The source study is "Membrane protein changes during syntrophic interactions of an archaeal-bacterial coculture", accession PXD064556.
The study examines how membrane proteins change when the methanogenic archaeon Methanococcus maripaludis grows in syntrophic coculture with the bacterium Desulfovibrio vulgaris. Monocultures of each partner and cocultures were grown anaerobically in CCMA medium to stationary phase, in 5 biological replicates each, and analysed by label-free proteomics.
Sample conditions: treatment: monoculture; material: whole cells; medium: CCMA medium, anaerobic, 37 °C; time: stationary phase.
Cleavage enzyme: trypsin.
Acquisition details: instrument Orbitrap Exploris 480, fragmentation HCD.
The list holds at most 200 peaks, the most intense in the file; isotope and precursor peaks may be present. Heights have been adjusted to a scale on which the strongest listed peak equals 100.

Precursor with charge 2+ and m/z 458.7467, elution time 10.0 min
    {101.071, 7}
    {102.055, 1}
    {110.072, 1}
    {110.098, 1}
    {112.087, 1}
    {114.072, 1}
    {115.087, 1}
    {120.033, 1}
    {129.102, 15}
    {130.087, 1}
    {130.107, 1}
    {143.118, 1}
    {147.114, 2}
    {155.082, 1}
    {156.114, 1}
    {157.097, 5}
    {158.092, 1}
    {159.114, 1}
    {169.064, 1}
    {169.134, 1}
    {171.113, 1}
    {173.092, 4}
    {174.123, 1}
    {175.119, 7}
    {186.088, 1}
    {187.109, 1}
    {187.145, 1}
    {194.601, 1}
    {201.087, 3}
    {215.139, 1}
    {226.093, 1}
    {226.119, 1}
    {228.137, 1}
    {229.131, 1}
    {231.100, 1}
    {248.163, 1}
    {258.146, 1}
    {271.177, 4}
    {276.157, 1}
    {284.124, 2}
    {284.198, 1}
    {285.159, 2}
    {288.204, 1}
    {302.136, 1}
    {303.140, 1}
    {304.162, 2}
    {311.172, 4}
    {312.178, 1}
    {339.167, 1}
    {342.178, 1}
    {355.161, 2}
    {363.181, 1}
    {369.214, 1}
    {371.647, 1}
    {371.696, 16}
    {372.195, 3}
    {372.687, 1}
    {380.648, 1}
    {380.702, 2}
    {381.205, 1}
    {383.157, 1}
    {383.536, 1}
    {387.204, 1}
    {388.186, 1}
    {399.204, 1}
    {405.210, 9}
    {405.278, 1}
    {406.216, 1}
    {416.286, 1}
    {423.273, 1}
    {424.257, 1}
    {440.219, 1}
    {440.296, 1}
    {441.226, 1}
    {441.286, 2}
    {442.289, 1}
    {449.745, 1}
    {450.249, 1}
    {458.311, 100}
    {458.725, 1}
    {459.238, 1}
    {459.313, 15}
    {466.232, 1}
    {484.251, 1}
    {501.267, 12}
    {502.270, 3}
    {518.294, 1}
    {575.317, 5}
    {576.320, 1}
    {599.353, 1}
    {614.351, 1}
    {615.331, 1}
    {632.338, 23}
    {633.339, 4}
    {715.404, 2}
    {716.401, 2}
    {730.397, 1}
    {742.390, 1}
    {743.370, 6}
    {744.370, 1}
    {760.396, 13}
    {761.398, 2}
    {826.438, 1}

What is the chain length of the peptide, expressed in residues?
Residue count: 9.

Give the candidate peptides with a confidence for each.
GVQGGITER
Probability: 99%
Other contenders: none found

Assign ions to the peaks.
| m/z | ion |
|---|---|
| 632.338 | y6 |
| 371.696 | y7-H2O 2+ |
| 129.102 | a2 |
| 760.396 | y7 |
| 501.267 | y4-NH3 |
| 405.210 | y3 |
| 175.119 | y1 |
| 101.071 | imm Q |
| 743.370 | y7-NH3 |
| 575.317 | y5 |
| 157.097 | b2 |
| 633.339 | y6 M+1 |
| 502.270 | y4-NH3 M+1 |
| 372.195 | y7-H2O 2+ M+1 |
| 761.398 | y7 M+1 |
| 304.162 | y2 |
| 285.159 | b3 |
| 380.702 | y7 2+ |
| 143.118 | internal-GI-CO |
| 102.055 | imm E |
| 449.745 | p-H2O 2+ |
| 744.370 | y7-NH3 M+1 |
| 742.390 | y7-H2O |
| 518.294 | y4 |
| 406.216 | y3 M+1 |
| 388.186 | y3-NH3 |
| 187.145 | internal-IT-CO |
| 576.320 | y5 M+1 |
| 171.113 | internal-GI |
| 158.092 | y1-NH3 |
| 186.088 | internal-QG |
| 342.178 | b4 |
| 112.087 | imm R-NH3 |
| 228.137 | internal-VQ |
| 215.139 | internal-IT |
| 381.205 | y7 2+ M+1 |
| 231.100 | internal-TE |
| 450.249 | p-H2O 2+ M+1 |
| 130.107 | a2 M+1 |
| 387.204 | y3-H2O |

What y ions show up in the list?
y1, y2, y3, y4, y5, y6 and y7.

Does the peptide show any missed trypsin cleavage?
There are none.

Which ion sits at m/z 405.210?
Assignment for m/z 405.210: y3, i.e. the last 3 residues (TER), charge 1+.

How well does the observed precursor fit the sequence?
Expected m/z 458.7460; deviation +1.6 ppm.